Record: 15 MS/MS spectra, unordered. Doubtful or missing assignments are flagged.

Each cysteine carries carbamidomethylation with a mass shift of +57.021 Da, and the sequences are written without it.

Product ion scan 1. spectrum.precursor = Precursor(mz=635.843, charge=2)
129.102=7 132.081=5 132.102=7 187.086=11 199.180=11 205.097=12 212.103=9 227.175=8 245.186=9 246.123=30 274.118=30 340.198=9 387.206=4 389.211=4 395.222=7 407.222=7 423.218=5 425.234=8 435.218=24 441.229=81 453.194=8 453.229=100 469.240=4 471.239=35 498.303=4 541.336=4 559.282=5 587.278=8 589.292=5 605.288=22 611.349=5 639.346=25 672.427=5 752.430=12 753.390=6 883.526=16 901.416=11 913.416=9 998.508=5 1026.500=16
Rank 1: SWNPNKEGLIL
Match probability: 0.98
Explained intensity: 29%; Cleavages seen: 6 of 10; Species: Caenorhabditis elegans; Residues the ladder does not order: S1-W2, P4-N5, K6-G8
Peaks accounted for:
mz,ion
132.102,y1
245.186,y2
672.427,y6
883.526,y8
274.118,b2
913.416,b8
1026.500,b9
227.175,y2-H2O
246.123,a2
998.508,a9
340.198,int. PNK
469.240,int. PNKE
639.346,int. PNKEGL

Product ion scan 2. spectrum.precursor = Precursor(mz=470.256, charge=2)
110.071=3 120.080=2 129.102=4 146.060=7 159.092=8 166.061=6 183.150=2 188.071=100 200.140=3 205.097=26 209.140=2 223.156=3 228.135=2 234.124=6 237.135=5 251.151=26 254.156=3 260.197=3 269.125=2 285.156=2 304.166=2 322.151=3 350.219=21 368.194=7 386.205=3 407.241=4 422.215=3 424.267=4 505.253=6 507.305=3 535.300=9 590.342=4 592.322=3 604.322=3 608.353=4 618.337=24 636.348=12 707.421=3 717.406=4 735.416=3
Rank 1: IHVGQTVW
Match probability: 0.98
Explained intensity: 50%; Cleavages seen: 6 of 7; Species: Caenorhabditis elegans; Residues the ladder does not order: I1-H2
Peaks accounted for:
mz,ion
205.097,y1
304.166,y2
251.151,b2
350.219,b3
407.241,b4
535.300,b5
636.348,b6
735.416,b7
618.337,b6-H2O
717.406,b7-H2O
223.156,a2
507.305,a5
608.353,a6
707.421,a7
209.140,int. HV-CO
237.135,int. HV
285.156,int. VGQ
386.205,int. VGQT
422.215,int. HVGQ
110.071,H immonium
159.092,W immonium

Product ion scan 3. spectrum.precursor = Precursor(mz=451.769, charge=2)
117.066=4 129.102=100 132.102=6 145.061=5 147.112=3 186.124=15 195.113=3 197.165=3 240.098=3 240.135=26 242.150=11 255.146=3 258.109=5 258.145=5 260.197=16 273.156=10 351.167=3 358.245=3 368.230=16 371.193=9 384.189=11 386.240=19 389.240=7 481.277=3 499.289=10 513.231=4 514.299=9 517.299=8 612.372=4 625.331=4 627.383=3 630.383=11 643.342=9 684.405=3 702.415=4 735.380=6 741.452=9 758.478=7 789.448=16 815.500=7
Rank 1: SGKLQEKL
Match probability: 0.90
Explained intensity: 60%; Cleavages seen: 7 of 7; Residues the ladder does not order: none
Peaks accounted for:
mz,ion
132.102,y1
260.197,y2
389.240,y3
517.299,y4
630.383,y5
758.478,y6
815.500,y7
145.061,b2
273.156,b3
386.240,b4
514.299,b5
643.342,b6
499.289,y4-H2O
612.372,y5-H2O
741.452,y6-NH3
255.146,b3-H2O
368.230,b4-H2O
625.331,b6-H2O
117.066,a2
358.245,a4
186.124,int. GK
240.098,int. QE-H2O
240.135,int. EK-H2O
242.150,int. LQ
258.109,int. QE
258.145,int. EK
371.193,int. LQE

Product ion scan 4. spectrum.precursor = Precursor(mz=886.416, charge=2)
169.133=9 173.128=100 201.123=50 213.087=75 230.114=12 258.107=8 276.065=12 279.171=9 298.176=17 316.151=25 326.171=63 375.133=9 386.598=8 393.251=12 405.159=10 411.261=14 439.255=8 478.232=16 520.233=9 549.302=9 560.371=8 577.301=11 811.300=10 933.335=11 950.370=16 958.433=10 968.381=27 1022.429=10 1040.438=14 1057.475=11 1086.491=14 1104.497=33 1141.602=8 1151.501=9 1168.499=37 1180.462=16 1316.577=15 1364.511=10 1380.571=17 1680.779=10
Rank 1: TVDCSTM[Oxidation]KTQPDLIF
Match probability: 0.98
Explained intensity: 54%; Cleavages seen: 7 of 14; Species: Caenorhabditis elegans; Residues the ladder does not order: T1-V2, C4-M7, K8-T9, P11-D12, I14-F15
Peaks accounted for:
mz,ion
279.171,y2
201.123,b2
316.151,b3
811.300,b7
1040.438,b9
1168.499,b10
1380.571,b12
1022.429,b9-H2O
1104.497,b10-CH4SO
1316.577,b12-CH4SO
173.128,a2
326.171,int. PDL
375.133,int. VDC
439.255,int. PDLI
478.232,int. TM[Oxidation]KT

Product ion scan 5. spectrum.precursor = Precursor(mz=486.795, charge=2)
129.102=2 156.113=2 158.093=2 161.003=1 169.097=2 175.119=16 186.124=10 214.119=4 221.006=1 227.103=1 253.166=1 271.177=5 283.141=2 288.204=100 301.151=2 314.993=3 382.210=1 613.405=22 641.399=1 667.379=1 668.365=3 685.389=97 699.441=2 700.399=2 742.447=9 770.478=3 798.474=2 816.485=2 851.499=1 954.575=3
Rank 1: no confident match

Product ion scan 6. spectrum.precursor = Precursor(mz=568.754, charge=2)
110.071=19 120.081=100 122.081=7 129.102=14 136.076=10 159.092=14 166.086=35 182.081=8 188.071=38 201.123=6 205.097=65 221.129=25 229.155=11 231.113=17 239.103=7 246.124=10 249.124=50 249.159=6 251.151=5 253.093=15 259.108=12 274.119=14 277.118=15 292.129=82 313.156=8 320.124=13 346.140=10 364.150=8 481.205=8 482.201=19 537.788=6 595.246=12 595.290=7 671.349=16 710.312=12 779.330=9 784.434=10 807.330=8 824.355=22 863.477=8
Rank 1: TQHDIDNFF
Match probability: 0.95
Explained intensity: 31%; Cleavages seen: 5 of 8; Species: Caenorhabditis elegans; Residues the ladder does not order: T1-D4
Peaks accounted for:
mz,ion
166.086,y1
313.156,y2
482.201,b4
595.290,b5
710.312,b6
824.355,b7
807.330,b7-NH3
481.205,int. HDID
110.071,H immonium
120.081,F immonium

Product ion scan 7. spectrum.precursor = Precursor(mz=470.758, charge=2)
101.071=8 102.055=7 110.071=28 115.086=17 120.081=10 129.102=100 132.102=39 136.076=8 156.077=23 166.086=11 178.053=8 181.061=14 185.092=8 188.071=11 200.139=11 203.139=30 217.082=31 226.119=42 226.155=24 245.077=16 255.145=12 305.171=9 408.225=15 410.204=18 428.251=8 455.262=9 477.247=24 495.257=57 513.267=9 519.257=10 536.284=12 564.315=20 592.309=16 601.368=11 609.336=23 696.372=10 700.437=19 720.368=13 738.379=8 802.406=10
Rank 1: EAKPSPQAL
Match probability: 0.85
Explained intensity: 30%; Cleavages seen: 3 of 8; Species: Caenorhabditis elegans; Residues the ladder does not order: E1-S5, P6-Q7
Peaks accounted for:
mz,ion
132.102,y1
203.139,y2
428.251,y4
513.267,b5
738.379,b7
408.225,b4-H2O
495.257,b5-H2O
592.309,b6-H2O
720.368,b7-H2O
102.055,a1
410.204,int. PSPQ
101.071,Q immonium

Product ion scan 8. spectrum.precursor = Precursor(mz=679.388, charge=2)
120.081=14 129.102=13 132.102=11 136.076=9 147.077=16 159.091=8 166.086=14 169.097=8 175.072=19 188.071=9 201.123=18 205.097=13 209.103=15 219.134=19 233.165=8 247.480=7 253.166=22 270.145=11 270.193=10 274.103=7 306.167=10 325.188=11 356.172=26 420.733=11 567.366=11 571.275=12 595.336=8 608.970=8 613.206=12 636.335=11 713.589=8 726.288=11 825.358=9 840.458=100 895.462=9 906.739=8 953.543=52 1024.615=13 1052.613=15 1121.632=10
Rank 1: LRPSITGDLVSSL
Match probability: 0.99
Explained intensity: 59%; Cleavages seen: 7 of 12; Species: Caenorhabditis elegans; Residues the ladder does not order: L1-R2, P3-I5, T6-D8
Peaks accounted for:
mz,ion
132.102,y1
219.134,y2
306.167,y3
270.193,b2
567.366,b5
840.458,b8
420.733,b8++
953.543,b9
1052.613,b10
201.123,y2-H2O
253.166,b2-NH3
1121.632,b11-H2O
1024.615,a10
147.077,int. SS-CO
175.072,int. SS
274.103,int. TGD
571.275,int. PSITGD

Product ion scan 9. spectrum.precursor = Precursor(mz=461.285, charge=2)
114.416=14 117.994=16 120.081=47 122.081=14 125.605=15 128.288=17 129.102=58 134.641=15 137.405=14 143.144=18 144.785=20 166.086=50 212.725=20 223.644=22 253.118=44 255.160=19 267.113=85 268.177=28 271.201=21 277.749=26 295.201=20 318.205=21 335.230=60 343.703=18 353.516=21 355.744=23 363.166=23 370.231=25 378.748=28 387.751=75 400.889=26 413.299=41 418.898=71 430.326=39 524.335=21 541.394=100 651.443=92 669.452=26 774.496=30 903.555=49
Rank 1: RKKKQSF
Match probability: 0.60
Peaks accounted for:
mz,ion
166.086,y1
253.118,y2
413.299,b3
541.394,b4
271.201,b4++
669.452,b5
335.230,b5++
378.748,b6++
363.166,y3-H2O
268.177,b2-NH3
651.443,b5-H2O
370.231,b6-NH3++
120.081,F immonium

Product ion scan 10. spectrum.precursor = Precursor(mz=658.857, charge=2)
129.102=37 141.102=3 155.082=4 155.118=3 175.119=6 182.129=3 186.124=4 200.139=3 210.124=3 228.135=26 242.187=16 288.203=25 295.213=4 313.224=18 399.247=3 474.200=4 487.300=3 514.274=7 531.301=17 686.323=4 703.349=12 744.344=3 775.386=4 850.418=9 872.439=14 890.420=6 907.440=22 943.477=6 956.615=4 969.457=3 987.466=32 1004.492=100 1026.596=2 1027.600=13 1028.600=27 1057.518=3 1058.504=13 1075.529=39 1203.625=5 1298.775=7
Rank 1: not identified

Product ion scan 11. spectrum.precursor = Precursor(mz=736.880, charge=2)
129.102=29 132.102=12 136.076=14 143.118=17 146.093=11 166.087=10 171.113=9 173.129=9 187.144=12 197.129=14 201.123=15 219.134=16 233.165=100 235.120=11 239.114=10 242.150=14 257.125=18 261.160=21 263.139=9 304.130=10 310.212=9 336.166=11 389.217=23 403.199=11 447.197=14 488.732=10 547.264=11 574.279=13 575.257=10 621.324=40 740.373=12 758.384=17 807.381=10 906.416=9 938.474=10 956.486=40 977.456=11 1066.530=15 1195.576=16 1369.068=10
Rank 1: FIQQPTHPSFASL
Match probability: 0.99
Explained intensity: 62%; Cleavages seen: 7 of 12; Species: Caenorhabditis elegans; Residues the ladder does not order: F1-I2, P5-T6, P8-A11
Peaks accounted for:
mz,ion
132.102,y1
219.134,y2
621.324,y6
758.384,y7
956.486,y9
261.160,b2
389.217,b3
201.123,y2-H2O
740.373,y7-H2O
938.474,y9-H2O
1066.530,y10-H2O
1195.576,y11-NH3
233.165,a2
235.120,int. HP
239.114,int. TH
242.150,int. IQ
257.125,int. QQ
336.166,int. PTH
403.199,int. PSFA

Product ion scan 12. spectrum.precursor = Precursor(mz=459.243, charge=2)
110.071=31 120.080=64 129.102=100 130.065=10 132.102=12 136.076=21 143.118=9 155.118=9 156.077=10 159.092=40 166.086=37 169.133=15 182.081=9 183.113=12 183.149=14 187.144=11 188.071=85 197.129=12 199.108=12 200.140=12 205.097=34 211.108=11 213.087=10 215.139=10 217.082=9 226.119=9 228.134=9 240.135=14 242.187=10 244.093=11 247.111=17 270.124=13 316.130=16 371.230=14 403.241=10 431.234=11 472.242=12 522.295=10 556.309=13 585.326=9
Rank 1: not identified

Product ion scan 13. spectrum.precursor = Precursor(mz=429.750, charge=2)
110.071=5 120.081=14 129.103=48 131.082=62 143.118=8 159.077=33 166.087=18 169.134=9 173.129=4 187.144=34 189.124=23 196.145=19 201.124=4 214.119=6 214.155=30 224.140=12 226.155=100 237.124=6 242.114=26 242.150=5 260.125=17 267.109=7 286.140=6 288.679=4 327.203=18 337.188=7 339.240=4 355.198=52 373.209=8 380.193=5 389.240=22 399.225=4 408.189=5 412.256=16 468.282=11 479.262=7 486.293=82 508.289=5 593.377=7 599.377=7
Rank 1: SATLPKEL
Match probability: 0.80
Peaks accounted for:
mz,ion
389.240,y3
486.293,y4
599.377,y5
159.077,b2
260.125,b3
373.209,b4
468.282,y4-H2O
242.114,b3-H2O
355.198,b4-H2O
131.082,a2
226.155,int. PK
339.240,int. LPK

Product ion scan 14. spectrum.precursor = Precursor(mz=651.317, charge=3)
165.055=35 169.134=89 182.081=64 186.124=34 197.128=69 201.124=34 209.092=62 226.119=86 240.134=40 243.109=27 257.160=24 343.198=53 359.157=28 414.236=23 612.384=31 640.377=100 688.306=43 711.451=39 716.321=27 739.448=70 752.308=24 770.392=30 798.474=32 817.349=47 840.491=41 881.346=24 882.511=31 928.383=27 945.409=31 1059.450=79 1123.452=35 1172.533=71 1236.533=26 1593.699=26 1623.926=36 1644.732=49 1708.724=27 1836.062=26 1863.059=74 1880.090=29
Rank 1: VADRVVVTTKNNDDDQY
Match probability: 0.90
Explained intensity: 20%; Cleavages seen: 4 of 16; Species: Caenorhabditis elegans; Residues the ladder does not order: V1-V6, T9-Q16
Peaks accounted for:
mz,ion
182.081,y1
640.377,b6
739.448,b7
840.491,b8
612.384,a6
711.451,a7

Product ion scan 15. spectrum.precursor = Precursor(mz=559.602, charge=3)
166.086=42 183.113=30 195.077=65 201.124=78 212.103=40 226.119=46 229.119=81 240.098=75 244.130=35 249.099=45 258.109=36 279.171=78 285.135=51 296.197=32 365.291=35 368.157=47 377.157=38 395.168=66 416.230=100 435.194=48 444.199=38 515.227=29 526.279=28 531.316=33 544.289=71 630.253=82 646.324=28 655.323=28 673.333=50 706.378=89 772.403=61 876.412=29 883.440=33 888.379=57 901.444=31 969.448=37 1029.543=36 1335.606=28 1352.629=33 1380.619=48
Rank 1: QEQFDKEVEQHFL
Match probability: 0.99
Explained intensity: 67%; Cleavages seen: 9 of 12; Species: Caenorhabditis elegans; Residues the ladder does not order: Q1-E2, F4-D5, F12-L13
Peaks accounted for:
mz,ion
279.171,y2
416.230,y3
544.289,y4
673.333,y5
772.403,y6
901.444,y7
1029.543,y8
646.324,y10++
258.109,b2
526.279,y4-H2O
655.323,y5-H2O
883.440,y7-H2O
240.098,b2-H2O
368.157,b3-H2O
515.227,b4-H2O
630.253,b5-H2O
888.379,b7-NH3
444.199,b7-H2O++
1380.619,b11-H2O
201.124,int. EV-CO
229.119,int. EV
244.130,int. DK
285.135,int. HF
377.157,int. EQH-H2O
395.168,int. EQH

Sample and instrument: Species: Caenorhabditis elegans. Peptides were produced with chymotrypsin as the protease.